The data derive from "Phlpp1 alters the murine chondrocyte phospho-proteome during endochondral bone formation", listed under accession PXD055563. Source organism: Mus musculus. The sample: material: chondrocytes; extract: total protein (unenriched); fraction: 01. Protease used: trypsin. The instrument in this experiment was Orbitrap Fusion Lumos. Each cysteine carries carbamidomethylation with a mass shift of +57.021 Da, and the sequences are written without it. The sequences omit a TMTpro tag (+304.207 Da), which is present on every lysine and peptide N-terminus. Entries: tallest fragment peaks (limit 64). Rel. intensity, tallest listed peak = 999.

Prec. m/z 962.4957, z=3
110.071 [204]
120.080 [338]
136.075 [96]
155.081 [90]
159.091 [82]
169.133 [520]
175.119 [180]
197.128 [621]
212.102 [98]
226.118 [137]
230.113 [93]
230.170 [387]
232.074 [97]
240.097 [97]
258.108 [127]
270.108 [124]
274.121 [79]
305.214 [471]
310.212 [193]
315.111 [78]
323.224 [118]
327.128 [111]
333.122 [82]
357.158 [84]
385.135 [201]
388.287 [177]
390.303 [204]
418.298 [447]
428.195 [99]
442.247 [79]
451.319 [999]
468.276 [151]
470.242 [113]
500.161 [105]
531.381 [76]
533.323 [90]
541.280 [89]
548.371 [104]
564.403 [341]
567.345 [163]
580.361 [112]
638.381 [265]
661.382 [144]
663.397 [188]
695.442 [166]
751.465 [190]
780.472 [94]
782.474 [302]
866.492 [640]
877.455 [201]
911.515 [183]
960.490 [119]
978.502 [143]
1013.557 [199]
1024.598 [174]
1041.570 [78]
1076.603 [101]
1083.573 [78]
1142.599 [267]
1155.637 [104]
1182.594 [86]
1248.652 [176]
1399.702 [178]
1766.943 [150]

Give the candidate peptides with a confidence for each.
#1 YVALDFEQEMATAASSSSLEK	0.99

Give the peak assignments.
F immonium: 120.080
Y immonium: 136.075
int(AAS-H2O): 212.102
int(AAS): 230.113
intact tag: 305.214
y1: 451.319
b1: 468.276
b2: 567.345
y2: 580.361
b3: 638.381
b4: 751.465
y4: 780.472
b5: 866.492
b6: 1013.557
y7: 1041.570
b7: 1142.599
b9: 1399.702

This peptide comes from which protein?
Actin, cytoplasmic 2 (Actg1, P63260), residues 218 to 238; the same sequence is also encoded elsewhere (other genes: 1).